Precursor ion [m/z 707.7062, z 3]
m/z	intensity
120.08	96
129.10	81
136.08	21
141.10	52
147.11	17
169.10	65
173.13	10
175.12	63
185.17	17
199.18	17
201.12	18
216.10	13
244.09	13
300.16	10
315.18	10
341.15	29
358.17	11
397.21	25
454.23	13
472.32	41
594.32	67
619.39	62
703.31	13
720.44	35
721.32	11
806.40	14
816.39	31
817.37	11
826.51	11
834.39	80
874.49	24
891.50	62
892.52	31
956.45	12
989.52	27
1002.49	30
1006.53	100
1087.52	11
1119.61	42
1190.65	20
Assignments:
ion	m/z
immonium F	120.08
int. PA-CO	141.10
int. PA	169.10
int. SL-CO	173.13
y1	175.12
int. SL	201.12
int. NT	216.10
int. ALD	300.16
b3-NH3	341.15
b3	358.17
int. PALD	397.21
int. PALDG	454.23
y4	472.32
y5	619.39
b6-H2O	703.31
y6	720.44
b6	721.32
b7-H2O	816.39
b7-NH3	817.37
y8-NH3	874.49
y8	891.50
y9-NH3	989.52
b9	1002.49
y9	1006.53
y10	1119.61
y11	1190.65
Peptide candidates:
1. KNDFESLPALDGNTFALLR - 0.99
Modified residues: none; Calculated monoisotopic mass: 2120.0902 Da; Mass error: +3.1 ppm; Intensity explained: 69%; Bonds covered: 10 of 18; Precursor neutral mass: 2120.097 Da; Order taken from the database: K1-D3, F4-S6, L7-P8, G12-N13, A16-L18

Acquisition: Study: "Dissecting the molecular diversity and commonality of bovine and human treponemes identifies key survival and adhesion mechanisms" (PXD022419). The sample: organism: Treponema pedis; material: cell pellet. Peptides were generated by digestion with trypsin. The mass spectrometer was Q Exactive.